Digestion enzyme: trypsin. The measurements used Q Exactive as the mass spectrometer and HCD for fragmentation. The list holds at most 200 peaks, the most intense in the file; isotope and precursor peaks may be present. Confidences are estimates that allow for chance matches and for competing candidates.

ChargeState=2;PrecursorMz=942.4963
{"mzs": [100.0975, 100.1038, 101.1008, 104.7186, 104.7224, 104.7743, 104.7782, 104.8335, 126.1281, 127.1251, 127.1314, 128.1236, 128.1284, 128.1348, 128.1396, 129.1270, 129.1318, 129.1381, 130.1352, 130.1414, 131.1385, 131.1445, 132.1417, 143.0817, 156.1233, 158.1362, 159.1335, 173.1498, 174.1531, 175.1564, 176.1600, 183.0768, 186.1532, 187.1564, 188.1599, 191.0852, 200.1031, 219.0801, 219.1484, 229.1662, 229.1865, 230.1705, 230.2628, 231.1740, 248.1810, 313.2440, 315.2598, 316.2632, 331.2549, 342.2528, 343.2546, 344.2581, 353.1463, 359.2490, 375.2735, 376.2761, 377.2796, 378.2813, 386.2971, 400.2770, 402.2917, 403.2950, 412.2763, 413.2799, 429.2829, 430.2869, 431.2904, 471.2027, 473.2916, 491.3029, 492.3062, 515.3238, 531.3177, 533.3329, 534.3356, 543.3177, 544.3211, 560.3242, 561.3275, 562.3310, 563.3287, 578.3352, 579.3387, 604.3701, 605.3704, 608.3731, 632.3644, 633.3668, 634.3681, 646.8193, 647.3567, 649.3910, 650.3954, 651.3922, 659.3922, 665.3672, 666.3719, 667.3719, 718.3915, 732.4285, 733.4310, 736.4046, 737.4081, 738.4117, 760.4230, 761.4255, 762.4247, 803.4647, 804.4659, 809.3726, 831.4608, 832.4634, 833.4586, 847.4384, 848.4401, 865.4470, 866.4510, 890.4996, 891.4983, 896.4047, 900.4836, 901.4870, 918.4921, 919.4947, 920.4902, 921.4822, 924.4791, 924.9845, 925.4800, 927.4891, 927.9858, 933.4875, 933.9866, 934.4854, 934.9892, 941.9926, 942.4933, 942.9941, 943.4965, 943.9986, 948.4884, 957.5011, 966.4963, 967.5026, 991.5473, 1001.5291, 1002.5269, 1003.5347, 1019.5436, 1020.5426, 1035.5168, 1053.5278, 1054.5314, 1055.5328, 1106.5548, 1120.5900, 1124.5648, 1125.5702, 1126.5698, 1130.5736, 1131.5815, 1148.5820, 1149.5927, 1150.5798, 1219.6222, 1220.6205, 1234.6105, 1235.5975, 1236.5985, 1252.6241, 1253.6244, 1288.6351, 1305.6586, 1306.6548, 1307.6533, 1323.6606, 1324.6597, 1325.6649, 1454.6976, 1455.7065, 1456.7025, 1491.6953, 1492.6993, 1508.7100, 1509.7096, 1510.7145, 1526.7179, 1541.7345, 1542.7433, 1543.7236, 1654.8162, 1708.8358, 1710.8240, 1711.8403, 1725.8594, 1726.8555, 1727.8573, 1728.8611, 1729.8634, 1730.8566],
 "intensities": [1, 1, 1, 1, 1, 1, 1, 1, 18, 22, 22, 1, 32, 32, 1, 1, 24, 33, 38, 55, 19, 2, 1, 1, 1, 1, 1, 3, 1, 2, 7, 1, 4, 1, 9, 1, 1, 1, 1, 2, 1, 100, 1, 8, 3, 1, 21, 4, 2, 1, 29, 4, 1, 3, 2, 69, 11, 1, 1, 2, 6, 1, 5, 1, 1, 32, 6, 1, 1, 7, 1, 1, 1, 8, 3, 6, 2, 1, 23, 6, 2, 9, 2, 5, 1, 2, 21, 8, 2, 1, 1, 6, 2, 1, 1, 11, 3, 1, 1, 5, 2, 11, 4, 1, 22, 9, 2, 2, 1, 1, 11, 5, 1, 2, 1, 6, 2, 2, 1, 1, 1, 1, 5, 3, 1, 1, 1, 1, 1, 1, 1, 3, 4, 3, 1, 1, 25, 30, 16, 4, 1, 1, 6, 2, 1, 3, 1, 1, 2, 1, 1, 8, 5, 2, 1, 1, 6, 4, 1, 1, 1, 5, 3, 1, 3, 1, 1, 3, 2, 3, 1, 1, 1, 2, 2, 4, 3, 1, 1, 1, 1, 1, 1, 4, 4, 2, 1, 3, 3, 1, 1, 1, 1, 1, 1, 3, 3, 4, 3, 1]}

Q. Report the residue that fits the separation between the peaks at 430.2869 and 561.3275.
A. The gap is 131.0406, which matches methionine (M), residue mass 131.0405.

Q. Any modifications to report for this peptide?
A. Reportable modification: yes; a TMT 6/10/11-plex tag on the N-terminus and a TMT 6/10/11-plex tag on K14.

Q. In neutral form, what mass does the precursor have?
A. 1882.978 Da, the result of (m/z minus 1.00728) times 2.

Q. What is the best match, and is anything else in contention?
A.
1) (tmt)-LSMAQASTEASSDK(tmt) | confident, 99%

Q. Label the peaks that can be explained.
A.
126.1281 → tag reporter
127.1251 → tag reporter
127.1314 → tag reporter
128.1236 → tag reporter
128.1284 → tag reporter
128.1348 → tag reporter
128.1396 → tag reporter
129.1270 → tag reporter
129.1318 → tag reporter
129.1381 → tag reporter
130.1352 → tag reporter
130.1414 → tag reporter
131.1385 → tag reporter
131.1445 → tag reporter
132.1417 → tag reporter iso1
191.0852 → SM-CO internal
200.1031 → AQ internal
219.0801 → SM internal
230.1705 → cleaved tag
231.1740 → cleaved tag iso1
315.2598 → a1
316.2632 → a1 iso1
343.2546 → b1
344.2581 → b1 iso1
359.2490 → y1-NH3
376.2761 → y1
377.2796 → y1 iso1
378.2813 → y1 iso2
402.2917 → a2
403.2950 → a2 iso1
412.2763 → b2-H2O
413.2799 → b2-H2O iso1
430.2869 → b2
431.2904 → b2 iso1
473.2916 → y2-H2O
491.3029 → y2
492.3062 → y2 iso1
533.3329 → a3
534.3356 → a3 iso1
543.3177 → b3-H2O
544.3211 → b3-H2O iso1
560.3242 → y3-H2O
561.3275 → b3
562.3310 → b3 iso1
578.3352 → y3
579.3387 → y3 iso1
604.3701 → a4
605.3704 → a4 iso1
632.3644 → b4
633.3668 → b4 iso1
634.3681 → b4 iso2
647.3567 → y4-H2O
665.3672 → y4
666.3719 → y4 iso1
667.3719 → y4 iso2
718.3915 → y5-H2O
732.4285 → a5
733.4310 → a5 iso1
736.4046 → y5
737.4081 → y5 iso1
738.4117 → y5 iso2
760.4230 → b5
761.4255 → b5 iso1
762.4247 → b5 iso2
803.4647 → a6
804.4659 → a6 iso1
831.4608 → b6
832.4634 → b6 iso1
847.4384 → y6-H2O
848.4401 → y6-H2O iso1
865.4470 → y6
866.4510 → y6 iso1
890.4996 → a7
891.4983 → a7 iso1
900.4836 → b7-H2O
901.4870 → b7-H2O iso1
918.4921 → b7
919.4947 → b7 iso1
920.4902 → b7 iso2
933.4875 → p-H2O++
933.9866 → p-H2O++ iso1
934.4854 → p-H2O++ iso2
934.9892 → p-H2O++ iso3
942.4933 → p++
942.9941 → p++ iso1
943.4965 → p++ iso2
943.9986 → p++ iso3
948.4884 → y7-H2O
966.4963 → y7
967.5026 → y7 iso1
991.5473 → a8
1001.5291 → b8-H2O
1002.5269 → b8-H2O iso1
1003.5347 → b8-H2O iso2
1019.5436 → b8
1020.5426 → b8 iso1
1035.5168 → y8-H2O
1053.5278 → y8
1054.5314 → y8 iso1
1055.5328 → y8 iso2
1106.5548 → y9-H2O
1120.5900 → a9
1124.5648 → y9
1125.5702 → y9 iso1
1126.5698 → y9 iso2
1130.5736 → b9-H2O
1131.5815 → b9-H2O iso1
1148.5820 → b9
1149.5927 → b9 iso1
1219.6222 → b10
1220.6205 → b10 iso1
1234.6105 → y10-H2O
1235.5975 → y10-NH3
1236.5985 → y10-NH3 iso1
1252.6241 → y10
1253.6244 → y10 iso1
1288.6351 → b11-H2O
1305.6586 → y11-H2O
1306.6548 → b11
1307.6533 → b11 iso1
1323.6606 → y11
1324.6597 → y11 iso1
1325.6649 → y11 iso2
1454.6976 → y12
1455.7065 → y12 iso1
1456.7025 → y12 iso2
1491.6953 → b13-NH3
1492.6993 → b13-NH3 iso1
1508.7100 → b13
1509.7096 → b13 iso1
1510.7145 → b13 iso2
1541.7345 → y13
1542.7433 → y13 iso1